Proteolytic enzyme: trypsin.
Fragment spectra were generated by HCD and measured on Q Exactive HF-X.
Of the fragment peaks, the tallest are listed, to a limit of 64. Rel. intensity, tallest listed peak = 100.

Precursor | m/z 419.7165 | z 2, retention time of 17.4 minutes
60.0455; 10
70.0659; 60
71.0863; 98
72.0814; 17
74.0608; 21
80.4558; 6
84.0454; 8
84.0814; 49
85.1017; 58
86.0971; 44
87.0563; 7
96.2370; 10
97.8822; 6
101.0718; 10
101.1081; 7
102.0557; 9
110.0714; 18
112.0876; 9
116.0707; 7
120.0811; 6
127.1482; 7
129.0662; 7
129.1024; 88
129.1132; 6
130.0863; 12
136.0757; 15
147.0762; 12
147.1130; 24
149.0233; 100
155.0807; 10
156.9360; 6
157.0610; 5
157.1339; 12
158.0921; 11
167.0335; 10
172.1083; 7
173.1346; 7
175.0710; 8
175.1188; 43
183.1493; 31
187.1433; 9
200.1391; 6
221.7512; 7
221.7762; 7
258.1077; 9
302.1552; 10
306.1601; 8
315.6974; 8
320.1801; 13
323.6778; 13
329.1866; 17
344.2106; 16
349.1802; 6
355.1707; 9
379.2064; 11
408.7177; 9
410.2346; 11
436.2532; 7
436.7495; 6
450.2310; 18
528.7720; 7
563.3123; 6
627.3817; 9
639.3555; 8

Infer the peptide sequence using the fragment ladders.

The precursor appears at m/z 419.7165 with charge 2+; its neutral mass is 837.418 Da.

y ladder, starting at 19.018 for water plus a proton, read from the C-terminus:
y1 175.1188: +156.1010 = R
y3 349.1802: +174.0614 = a gap that could be A + C, or S + S
y4 450.2310: +101.0508 = T
y5 563.3123: +113.0813 = L/I
From: last y ion; to: whole peptide (MH+); difference: 275.11 = a gap that could be F + Q, or K + M(+15.99), or M(+15.99) + Q

Together the steps give [gap 275.11]LT[gap 174.0614]R, with each open stretch written as its mass. L = Leu or Ile.

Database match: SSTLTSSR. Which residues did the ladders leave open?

275.11: SST, 275.112 by calculation
174.0614: SS, 174.064 by calculation
The peptide's calculated mass is 837.419 Da.

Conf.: 99%
Marked peaks:
60.05,a1
74.06,T immonium
86.10,L/I immonium
112.09,R-NH3 immonium
129.11,R immonium
147.08,a2
157.06,b2-H2O
158.09,y1-NH3
175.07,b2
175.12,y1
258.11,b3-H2O
323.68,y6-H2O++
349.18,y3
450.23,y4
563.31,y5